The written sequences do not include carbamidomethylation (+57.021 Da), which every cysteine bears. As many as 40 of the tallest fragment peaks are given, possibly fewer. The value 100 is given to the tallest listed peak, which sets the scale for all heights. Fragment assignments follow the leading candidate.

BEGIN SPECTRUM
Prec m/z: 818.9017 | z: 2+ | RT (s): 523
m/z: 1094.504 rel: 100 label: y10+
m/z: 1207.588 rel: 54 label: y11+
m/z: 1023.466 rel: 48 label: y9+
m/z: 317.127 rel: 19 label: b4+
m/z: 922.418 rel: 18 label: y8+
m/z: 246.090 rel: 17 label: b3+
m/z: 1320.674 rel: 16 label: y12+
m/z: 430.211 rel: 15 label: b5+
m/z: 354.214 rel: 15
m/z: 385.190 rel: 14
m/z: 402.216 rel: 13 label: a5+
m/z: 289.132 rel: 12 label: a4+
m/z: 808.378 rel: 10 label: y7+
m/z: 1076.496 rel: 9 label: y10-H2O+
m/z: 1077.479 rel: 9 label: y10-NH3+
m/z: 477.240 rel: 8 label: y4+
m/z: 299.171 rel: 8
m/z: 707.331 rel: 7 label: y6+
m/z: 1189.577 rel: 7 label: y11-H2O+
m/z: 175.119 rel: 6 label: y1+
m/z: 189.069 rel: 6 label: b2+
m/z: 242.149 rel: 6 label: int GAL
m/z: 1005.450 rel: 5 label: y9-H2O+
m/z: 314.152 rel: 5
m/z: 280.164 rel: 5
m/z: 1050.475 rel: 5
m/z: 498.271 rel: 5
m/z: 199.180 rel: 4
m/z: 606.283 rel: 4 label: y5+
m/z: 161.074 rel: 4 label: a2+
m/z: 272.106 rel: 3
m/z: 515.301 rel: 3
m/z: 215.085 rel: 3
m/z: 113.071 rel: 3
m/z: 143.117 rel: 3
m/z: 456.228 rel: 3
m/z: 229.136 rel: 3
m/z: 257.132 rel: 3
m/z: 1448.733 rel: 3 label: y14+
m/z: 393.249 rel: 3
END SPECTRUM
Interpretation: GMGALIATNTTENSTR
Confidence: high
Mods: none
Theoretical neutral mass: 1635.7886 Da
Precursor error: +0.1 ppm
Intensity explained: 82%
Measured neutral mass: 1635.789 Da

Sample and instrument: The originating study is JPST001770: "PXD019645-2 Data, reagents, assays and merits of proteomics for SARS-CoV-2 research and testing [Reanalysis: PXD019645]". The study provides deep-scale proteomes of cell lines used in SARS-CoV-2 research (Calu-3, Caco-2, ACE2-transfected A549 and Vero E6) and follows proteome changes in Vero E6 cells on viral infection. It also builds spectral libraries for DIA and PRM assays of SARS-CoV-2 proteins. The digestion used trypsin. Run on Orbitrap Fusion Lumos.